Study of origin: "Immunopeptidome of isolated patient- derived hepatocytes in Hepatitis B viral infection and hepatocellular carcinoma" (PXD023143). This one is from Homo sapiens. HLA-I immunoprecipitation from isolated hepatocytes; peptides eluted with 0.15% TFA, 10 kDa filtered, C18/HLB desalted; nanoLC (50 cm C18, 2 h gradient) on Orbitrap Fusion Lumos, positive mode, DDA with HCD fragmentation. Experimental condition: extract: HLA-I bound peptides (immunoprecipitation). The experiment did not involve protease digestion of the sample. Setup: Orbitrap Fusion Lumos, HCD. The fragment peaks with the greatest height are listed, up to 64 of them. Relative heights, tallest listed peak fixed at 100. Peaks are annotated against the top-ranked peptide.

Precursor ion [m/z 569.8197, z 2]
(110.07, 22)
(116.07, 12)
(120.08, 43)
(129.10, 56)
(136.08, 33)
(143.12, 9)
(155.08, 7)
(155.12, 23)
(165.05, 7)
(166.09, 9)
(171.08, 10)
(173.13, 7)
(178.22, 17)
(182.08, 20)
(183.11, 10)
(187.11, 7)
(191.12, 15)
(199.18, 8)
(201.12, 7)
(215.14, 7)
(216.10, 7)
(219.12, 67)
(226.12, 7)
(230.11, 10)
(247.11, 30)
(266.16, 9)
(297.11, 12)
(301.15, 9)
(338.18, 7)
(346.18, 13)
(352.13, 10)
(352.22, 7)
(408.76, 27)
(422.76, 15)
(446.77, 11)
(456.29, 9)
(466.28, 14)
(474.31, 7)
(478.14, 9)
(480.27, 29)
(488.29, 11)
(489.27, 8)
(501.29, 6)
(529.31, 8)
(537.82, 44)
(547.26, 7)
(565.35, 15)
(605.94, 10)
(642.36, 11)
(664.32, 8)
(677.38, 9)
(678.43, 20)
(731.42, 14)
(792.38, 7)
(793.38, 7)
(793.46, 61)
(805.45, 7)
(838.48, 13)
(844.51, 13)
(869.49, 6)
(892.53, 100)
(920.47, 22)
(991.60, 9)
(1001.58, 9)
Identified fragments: 182.08 -> y1 +Y | 338.18 -> y2 +R | 466.28 -> y3 +K | 565.35 -> y4 +V | 678.43 -> y5 +L | 793.46 -> y6 +D | 892.53 -> y7 +V | 446.77 -> y7++ | 991.60 -> y8 +V | 247.11 -> b2 +M(+15.99)V | 346.18 -> b3 +V | 183.11 -> b2-CH4SO | 219.12 -> a2 | 537.82 -> p-CH4SO++ | 136.08 -> Y immonium
Proposed sequence: M(+15.99)VVDLVKRY
Confidence: almost certain
Monoisotopic mass: 1137.6216 Da
Precursor error: +2.8 ppm
Bonds covered: 8 of 8
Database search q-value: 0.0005
From protein: Phospholipid-transporting ATPase IC (ATP8B1, O43520)
Observed mass: 1137.625 Da
Residues whose order the peaks leave open: none